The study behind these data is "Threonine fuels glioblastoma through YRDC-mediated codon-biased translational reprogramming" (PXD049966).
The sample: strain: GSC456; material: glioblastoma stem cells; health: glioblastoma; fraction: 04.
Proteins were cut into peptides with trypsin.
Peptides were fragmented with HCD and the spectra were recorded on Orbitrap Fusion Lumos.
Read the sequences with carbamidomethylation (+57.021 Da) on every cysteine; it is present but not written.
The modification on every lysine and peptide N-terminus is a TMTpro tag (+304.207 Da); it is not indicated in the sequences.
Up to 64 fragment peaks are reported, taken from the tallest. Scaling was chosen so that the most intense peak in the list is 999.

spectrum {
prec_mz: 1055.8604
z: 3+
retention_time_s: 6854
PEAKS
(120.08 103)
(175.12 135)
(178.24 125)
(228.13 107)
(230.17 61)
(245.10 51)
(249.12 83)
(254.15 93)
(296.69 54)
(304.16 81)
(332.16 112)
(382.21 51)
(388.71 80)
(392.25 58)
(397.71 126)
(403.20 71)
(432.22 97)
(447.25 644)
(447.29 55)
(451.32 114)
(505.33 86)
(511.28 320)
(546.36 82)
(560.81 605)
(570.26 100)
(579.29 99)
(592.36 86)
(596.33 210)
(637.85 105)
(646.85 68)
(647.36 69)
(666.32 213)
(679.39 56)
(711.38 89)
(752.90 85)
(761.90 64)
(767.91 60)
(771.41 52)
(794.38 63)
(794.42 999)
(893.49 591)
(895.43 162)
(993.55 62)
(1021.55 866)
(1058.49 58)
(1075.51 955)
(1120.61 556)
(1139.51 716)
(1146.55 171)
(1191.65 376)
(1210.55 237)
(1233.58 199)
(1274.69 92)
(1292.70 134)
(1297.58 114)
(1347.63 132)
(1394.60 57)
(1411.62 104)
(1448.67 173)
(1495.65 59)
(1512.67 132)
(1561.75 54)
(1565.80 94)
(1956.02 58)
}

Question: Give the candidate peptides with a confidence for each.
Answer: SLSSDVQVATFTLTNSAPM(ox)TQSFQER - 98%

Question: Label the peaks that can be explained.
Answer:
m/z 120.08: Imm-F
m/z 175.12: y1
m/z 228.13: internal VQ
m/z 245.10: internal PM(ox)
m/z 249.12: internal TF
m/z 304.16: y2
m/z 392.25: b1
m/z 432.22: y3
m/z 505.33: b2
m/z 570.26: y9++
m/z 579.29: y4
m/z 592.36: b3
m/z 666.32: y5
m/z 679.39: b4
m/z 794.38: y6
m/z 794.42: b5
m/z 893.49: b6
m/z 895.43: y7
m/z 993.55: a7
m/z 1021.55: b7
m/z 1075.51: y9-CH4SO
m/z 1120.61: b8
m/z 1139.51: y9
m/z 1146.55: y10-CH4SO
m/z 1191.65: b9
m/z 1210.55: y10
m/z 1233.58: y11-CH4SO
m/z 1274.69: b10-H2O
m/z 1292.70: b10
m/z 1297.58: y11
m/z 1347.63: y12-CH4SO
m/z 1394.60: y12-NH3
m/z 1411.62: y12
m/z 1448.67: y13-CH4SO
m/z 1495.65: y13-NH3
m/z 1512.67: y13
m/z 1561.75: y14-CH4SO
m/z 1956.02: b16

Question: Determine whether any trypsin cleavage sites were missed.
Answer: None were missed.

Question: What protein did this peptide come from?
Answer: Endonuclease domain-containing 1 protein (ENDOD1, O94919), residues 148 to 173.